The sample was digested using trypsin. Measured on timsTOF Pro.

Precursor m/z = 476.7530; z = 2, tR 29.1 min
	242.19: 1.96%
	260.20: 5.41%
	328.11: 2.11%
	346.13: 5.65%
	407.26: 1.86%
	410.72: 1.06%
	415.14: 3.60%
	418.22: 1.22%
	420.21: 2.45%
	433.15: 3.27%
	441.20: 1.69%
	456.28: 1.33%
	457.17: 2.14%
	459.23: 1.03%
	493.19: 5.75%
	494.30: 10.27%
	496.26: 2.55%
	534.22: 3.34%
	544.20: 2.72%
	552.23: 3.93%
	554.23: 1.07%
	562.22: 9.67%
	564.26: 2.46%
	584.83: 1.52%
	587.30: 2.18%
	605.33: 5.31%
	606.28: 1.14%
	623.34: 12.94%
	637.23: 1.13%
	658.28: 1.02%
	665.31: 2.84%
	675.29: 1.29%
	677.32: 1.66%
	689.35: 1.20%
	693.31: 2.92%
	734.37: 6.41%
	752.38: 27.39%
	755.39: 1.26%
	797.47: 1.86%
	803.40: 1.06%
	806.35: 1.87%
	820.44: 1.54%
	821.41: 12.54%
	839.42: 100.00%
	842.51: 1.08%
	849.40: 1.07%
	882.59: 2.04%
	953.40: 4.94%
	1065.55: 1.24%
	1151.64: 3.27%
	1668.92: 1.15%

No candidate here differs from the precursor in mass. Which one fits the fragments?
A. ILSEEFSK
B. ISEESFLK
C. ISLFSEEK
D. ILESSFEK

Option: B; peptide: ISEESFLK. Matched ions (b and y): 2 for A, 8 for B, 3 for C and 2 for D.

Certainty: almost certain, 99%
Identified fragments:
260.20  y(2)
328.11  internal-SEE-H2O
346.13  internal-SEE
407.26  y(3)
420.21  y(7) 2+
433.15  internal-SEES
441.20  b(4)-H2O
493.19  internal-EESF
494.30  y(4)
605.33  y(5)-H2O
623.34  y(5)
675.29  b(6)-H2O
693.31  b(6)
734.37  y(6)-H2O
752.38  y(6)
821.41  y(7)-H2O
839.42  y(7)